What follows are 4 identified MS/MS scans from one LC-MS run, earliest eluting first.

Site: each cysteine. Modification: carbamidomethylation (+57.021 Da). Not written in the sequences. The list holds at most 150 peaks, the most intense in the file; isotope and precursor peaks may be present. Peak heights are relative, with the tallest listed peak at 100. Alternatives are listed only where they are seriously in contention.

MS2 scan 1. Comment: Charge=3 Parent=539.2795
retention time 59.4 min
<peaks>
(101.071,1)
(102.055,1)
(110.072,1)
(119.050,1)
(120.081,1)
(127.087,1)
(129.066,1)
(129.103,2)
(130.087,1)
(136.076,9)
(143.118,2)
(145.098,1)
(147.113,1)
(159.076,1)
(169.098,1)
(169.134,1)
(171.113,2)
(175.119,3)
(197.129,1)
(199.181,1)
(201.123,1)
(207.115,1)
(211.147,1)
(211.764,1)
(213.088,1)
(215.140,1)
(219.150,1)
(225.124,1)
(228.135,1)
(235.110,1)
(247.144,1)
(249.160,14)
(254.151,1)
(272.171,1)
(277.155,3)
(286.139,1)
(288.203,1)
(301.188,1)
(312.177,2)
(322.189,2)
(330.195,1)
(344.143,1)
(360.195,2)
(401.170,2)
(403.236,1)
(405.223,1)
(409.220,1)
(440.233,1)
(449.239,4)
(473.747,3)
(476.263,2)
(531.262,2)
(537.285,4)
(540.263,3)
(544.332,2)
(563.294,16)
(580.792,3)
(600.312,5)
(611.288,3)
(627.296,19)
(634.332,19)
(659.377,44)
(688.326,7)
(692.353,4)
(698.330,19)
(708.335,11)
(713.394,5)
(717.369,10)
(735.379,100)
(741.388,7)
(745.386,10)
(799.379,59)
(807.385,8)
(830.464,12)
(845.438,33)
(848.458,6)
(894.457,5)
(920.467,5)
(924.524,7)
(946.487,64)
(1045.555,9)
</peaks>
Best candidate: VAGLDDVTGEPLHHR
Est. probability: 0.99
Fragment annotation:
175.119: y1 +R
312.177: y2 +H
449.239: y3 +H
225.124: y3(2+)
659.377: y5 +PL
330.195: y5(2+)
845.438: y7 +GE
946.487: y8 +T
473.747: y8(2+)
1045.555: y9 +V
580.792: y10(2+) +D
171.113: b2 +VA
228.135: b3 +G
143.118: a2
286.139: GLD internal
344.143: LDD internal
401.170: GLDD internal
102.055: E immonium
110.072: H immonium
Probable second peptide in the scan: YLTASAM[Oxidation]FR (2+, m/z 538.27): b2 277.155, y2 322.189, y4 540.263, y5 627.296, y6 698.330, y7 799.379

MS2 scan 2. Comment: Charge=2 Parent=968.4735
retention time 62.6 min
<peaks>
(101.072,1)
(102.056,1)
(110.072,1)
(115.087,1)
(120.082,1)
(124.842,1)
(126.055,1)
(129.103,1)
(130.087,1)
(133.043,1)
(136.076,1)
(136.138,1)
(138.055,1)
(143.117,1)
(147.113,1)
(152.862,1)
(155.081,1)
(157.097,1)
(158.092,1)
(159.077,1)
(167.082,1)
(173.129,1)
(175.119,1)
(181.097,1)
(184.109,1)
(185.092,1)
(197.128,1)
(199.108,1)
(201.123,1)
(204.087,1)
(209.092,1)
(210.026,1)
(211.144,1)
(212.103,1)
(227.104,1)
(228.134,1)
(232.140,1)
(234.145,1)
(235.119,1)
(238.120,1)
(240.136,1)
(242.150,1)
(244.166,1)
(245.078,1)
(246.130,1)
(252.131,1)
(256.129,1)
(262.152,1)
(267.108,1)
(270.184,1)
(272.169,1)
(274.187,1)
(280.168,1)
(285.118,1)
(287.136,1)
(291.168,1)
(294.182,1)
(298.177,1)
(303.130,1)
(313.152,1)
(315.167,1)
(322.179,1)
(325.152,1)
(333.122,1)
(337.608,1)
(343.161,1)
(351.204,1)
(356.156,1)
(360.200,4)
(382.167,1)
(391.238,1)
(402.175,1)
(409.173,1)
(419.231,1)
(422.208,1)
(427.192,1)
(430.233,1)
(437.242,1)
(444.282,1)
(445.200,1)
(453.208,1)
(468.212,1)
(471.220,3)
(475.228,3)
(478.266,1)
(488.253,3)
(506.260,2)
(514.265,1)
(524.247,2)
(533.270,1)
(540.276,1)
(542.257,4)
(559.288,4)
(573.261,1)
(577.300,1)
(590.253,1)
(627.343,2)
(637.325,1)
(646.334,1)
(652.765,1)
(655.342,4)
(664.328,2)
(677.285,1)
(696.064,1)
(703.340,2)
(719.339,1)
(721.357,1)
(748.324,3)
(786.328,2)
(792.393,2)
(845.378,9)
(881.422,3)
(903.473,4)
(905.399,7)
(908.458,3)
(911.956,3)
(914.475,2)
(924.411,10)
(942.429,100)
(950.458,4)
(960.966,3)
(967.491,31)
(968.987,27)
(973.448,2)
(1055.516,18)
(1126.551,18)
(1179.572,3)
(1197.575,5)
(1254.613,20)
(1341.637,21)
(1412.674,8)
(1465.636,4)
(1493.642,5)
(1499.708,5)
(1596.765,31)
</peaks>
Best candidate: EPLPSASGAALPPASDDQGR
Est. probability: 0.99
Fragment annotation:
175.119: y1 +R
232.140: y2 +G
360.200: y3 +Q
475.228: y4 +D
590.253: y5 +D
677.285: y6 +S
748.324: y7 +A
845.378: y8 +P
942.429: y9 +P
1055.516: y10 +L
1126.551: y11 +A
1197.575: y12 +A
1254.613: y13 +G
1341.637: y14 +S
1412.674: y15 +A
1499.708: y16 +S
1596.765: y17 +P
227.104: b2 +EP
437.242: b4 +LP
158.092: y1-NH3
924.411: y9-H2O
1179.572: y12-H2O
209.092: b2-H2O
322.179: b3-H2O
419.231: b4-H2O
506.260: b5-H2O
577.300: b6-H2O
664.328: b7-H2O
721.357: b8-H2O
792.393: b9-H2O
102.056: a1
199.108: a2
157.097: PS-CO internal
159.077: SA internal
167.082: PS-H2O internal
185.092: PS internal
211.144: PL internal
238.120: PSA-H2O internal
256.129: PSA internal
280.168: LPS-H2O internal
287.136: ASGA internal
298.177: LPS internal
303.130: SASG internal
343.161: PSAS internal
468.212: PPASD internal
471.220: PSASGA internal
101.072: Q immonium

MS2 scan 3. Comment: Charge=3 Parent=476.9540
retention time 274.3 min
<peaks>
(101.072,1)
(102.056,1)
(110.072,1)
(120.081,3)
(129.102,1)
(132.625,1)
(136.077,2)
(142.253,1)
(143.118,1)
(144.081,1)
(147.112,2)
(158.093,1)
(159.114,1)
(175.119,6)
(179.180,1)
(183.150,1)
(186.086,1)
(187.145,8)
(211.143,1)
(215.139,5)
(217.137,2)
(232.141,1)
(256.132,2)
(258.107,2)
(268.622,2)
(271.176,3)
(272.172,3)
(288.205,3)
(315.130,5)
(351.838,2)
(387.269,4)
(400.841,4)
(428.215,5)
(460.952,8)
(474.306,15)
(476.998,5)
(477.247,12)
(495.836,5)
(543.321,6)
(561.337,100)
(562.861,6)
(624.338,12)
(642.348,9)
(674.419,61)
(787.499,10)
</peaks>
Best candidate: TLLGQELLSSVIR
Est. probability: 0.99
Fragment annotation:
175.119: y1 +R
288.205: y2 +I
387.269: y3 +V
474.306: y4 +S
561.337: y5 +S
674.419: y6 +L
787.499: y7 +L
215.139: b2 +TL
642.348: b6
158.093: y1-NH3
271.176: y2-NH3
543.321: y5-H2O
624.338: b6-H2O
187.145: a2
186.086: GQ internal
258.107: QE internal
315.130: GQE internal
428.215: LGQE internal
101.072: Q immonium
102.056: E immonium

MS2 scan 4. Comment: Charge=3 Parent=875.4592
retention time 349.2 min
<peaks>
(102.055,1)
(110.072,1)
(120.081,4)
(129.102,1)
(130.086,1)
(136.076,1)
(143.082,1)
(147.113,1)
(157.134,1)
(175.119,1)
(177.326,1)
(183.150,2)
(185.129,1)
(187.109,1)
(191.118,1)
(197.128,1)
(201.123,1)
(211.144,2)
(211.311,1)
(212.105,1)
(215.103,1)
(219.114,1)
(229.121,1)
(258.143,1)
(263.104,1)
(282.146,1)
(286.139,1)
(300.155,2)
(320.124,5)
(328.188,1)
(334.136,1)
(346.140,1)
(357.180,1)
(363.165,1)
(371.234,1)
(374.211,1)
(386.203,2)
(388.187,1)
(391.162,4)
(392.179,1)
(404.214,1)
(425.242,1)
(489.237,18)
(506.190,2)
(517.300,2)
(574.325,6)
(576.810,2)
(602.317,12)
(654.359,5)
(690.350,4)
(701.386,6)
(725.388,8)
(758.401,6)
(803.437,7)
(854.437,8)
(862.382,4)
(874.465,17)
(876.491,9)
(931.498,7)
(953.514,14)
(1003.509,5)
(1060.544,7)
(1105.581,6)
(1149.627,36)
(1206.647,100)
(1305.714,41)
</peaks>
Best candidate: GDFALDVPLYDLVGPVVEAHIQEK
Est. probability: 0.90
Fragment annotation:
147.113: y1 +K
404.214: y3 +QE
517.300: y4 +I
654.359: y5 +H
725.388: y6 +A
854.437: y7 +E
953.514: y8 +V
1149.627: y10 +PV
1206.647: y11 +G
1305.714: y12 +V
320.124: b3 +GDF
391.162: b4 +A
129.102: y1-H2O
130.086: y1-NH3
258.143: y2-H2O
386.203: y3-H2O
701.386: y13-NH3(2+)
363.165: a4
157.134: AL-CO internal
183.150: PL-CO internal
185.129: AL internal
187.109: DV-CO internal
191.118: FA-CO internal
197.128: VP internal
211.144: PL internal
215.103: DV internal
219.114: FA internal
263.104: DF internal
300.155: ALD internal
328.188: LDV internal
392.179: LYD internal
425.242: LDVP internal
489.237: PLYD internal
602.317: PLYDL internal
102.055: E immonium
110.072: H immonium
120.081: F immonium
136.076: Y immonium

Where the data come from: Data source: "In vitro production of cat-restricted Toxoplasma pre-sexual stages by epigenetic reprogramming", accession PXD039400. Species in the dataset: Homo sapiens and Toxoplasma gondii RH. Enzyme: trypsin. MS instrument: Q Exactive HF.